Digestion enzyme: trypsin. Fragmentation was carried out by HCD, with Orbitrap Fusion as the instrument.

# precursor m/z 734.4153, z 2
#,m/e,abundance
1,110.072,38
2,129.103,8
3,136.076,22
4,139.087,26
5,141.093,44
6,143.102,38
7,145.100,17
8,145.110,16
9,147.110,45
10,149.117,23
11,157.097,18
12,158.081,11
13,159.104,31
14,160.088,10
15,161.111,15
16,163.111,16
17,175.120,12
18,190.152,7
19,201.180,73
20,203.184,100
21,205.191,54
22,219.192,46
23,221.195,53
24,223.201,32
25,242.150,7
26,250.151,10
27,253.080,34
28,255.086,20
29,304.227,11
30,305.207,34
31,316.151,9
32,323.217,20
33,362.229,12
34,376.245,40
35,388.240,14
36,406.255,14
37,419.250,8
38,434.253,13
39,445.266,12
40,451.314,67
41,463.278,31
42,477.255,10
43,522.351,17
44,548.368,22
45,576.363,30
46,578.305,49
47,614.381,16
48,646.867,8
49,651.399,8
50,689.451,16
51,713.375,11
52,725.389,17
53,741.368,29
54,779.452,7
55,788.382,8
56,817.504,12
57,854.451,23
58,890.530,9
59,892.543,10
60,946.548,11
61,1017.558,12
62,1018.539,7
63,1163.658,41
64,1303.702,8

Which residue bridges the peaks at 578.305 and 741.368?
The step is 163.063; tyrosine (Y) has residue mass 163.063 and matches it.

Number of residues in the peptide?
The peptide is 7 residues long.

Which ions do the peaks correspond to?
451.314	y1+
614.381	y2+
890.530	y4+
376.245	b1+
463.278	b2+
578.305	b3+
741.368	b4+
854.451	b5+
445.266	b2-H2O+
713.375	a4+
136.076	imm. Y

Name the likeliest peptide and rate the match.
(itraq8)-ASDYLYK(itraq8)
ID confidence: confident, 98%
Alternatives: none in contention